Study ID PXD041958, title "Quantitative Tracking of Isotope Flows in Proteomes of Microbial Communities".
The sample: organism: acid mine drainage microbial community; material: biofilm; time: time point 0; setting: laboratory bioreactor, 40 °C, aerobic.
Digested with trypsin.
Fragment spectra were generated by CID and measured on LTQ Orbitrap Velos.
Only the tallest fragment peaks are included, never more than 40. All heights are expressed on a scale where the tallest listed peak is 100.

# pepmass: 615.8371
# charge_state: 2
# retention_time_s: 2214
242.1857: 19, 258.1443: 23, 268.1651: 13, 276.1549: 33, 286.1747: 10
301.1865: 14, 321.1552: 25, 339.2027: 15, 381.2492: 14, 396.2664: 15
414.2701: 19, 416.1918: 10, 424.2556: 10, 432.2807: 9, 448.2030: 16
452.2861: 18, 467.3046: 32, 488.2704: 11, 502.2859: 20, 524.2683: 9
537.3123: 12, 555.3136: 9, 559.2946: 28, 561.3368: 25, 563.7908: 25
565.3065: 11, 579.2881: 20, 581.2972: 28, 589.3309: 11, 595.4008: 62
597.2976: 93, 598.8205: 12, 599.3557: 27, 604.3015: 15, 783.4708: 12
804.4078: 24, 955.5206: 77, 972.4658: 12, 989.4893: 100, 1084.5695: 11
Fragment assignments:
ion	m/z
b2	242.1857
y2-H2O	258.1443
y2	276.1549
y4	448.2030
y11²⁺	559.2946
b8	783.4708
y8	804.4078
b10	955.5206
y10-NH3	972.4658
y10	989.4893
b11	1084.5695
Proposed peptide: LKGQSVGLGDEK
How sure: 99%
Molecular formula: C52H91N15O19
Monoisotopic mass: 1229.6616 Da
Explained intensity: 37%
Cleavages seen: 6 of 11
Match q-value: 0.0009
Observed mass: 1229.660 Da
Order not fixed by the main ion series: G3-Q4, S5-L8, G9-D10